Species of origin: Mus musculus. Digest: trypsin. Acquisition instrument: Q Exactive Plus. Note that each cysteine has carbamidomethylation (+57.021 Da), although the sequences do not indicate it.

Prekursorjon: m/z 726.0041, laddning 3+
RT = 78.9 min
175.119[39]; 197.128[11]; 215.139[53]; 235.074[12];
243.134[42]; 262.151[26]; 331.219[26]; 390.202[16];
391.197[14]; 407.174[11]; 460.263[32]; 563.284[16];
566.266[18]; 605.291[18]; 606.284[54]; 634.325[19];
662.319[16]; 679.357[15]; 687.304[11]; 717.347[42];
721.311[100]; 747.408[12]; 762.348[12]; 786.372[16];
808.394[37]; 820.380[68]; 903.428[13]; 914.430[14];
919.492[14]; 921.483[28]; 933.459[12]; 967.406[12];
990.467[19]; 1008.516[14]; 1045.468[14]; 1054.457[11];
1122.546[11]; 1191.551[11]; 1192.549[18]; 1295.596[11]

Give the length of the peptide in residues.
20 residues long.

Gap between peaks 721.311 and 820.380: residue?
The match is valine (V): gap 99.069, residue mass 99.068.

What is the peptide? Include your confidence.
GSGNHLLELSNSM[+15.9949]VDSQESR (near certain)

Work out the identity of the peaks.
| m/z | ion |
|---|---|
| 721.311 | y6 |
| 820.380 | y7 |
| 606.284 | y5 |
| 215.139 | internal LE-CO |
| 243.134 | internal LE |
| 175.119 | y1 |
| 808.394 | b8 |
| 921.483 | b9 |
| 262.151 | y2 |
| 566.266 | b6 |
| 605.291 | b12^2 |
| 1192.549 | b12-NH3 |
| 662.319 | b7-NH3 |
| 679.357 | b7 |
| 391.197 | y3 |
| 1008.516 | b10 |
| 235.074 | internal SM[+15.9949] |
| 967.406 | y8 |
| 1054.457 | y9 |
| 1122.546 | b11 |

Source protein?
G protein-regulated inducer of neurite outgrowth 3 (Gprin3, Q8BWS5), residues 358 to 377.